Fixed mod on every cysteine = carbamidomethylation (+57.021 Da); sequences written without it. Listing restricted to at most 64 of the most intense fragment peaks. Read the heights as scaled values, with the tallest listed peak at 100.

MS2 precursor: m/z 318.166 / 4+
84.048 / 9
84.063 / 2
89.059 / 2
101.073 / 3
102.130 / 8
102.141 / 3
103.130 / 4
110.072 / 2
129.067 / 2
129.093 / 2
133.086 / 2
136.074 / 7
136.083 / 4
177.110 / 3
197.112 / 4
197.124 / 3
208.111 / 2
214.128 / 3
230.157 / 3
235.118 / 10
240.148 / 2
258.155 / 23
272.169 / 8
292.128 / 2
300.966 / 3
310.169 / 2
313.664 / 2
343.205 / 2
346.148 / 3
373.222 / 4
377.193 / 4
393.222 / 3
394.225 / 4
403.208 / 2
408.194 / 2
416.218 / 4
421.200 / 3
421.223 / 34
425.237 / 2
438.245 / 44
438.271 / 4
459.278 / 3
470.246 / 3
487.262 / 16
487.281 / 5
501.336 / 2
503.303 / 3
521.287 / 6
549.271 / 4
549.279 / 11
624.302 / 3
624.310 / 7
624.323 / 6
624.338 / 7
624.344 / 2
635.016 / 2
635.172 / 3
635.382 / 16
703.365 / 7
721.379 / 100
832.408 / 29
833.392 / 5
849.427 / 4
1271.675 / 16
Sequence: RTYQPHNTPR (prob. 99%)
Modified residues: none | Formula: C54H84N20O16 | Calculated mass: 1268.6374 Da | Backbone bonds with an ion: 7 of 9 | Source protein: Large ribosomal subunit protein bL34 (rpmH, P66246) | Residues: 3-12 | Species: Helicobacter pylori
Fragment ions: 101.073 [Imm-Q]; 110.072 [Imm-H]; 136.074 [Imm-Y]; 230.157 [a2]; 235.118 [PH internal]; 240.148 [b2-H2O]; 258.155 [b2]; 272.169 [y2]; 292.128 [YQ internal]; 313.664 [parent-H2O++++]; 373.222 [y3]; 393.222 [a3]; 403.208 [b3-H2O]; 416.218 [y7-H2O++]; 421.223 [b3]; 470.246 [y4-NH3]; 487.262 [y4]; 521.287 [a4]; 549.279 [b4]; 624.323 [y5]; 703.365 [y6-H2O]; 721.379 [y6]; 832.408 [y7-NH3]; 849.427 [y7]

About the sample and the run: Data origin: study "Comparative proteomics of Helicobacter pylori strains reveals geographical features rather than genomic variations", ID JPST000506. Experimental condition: organism: Helicobacter pylori. The protease here was trypsin.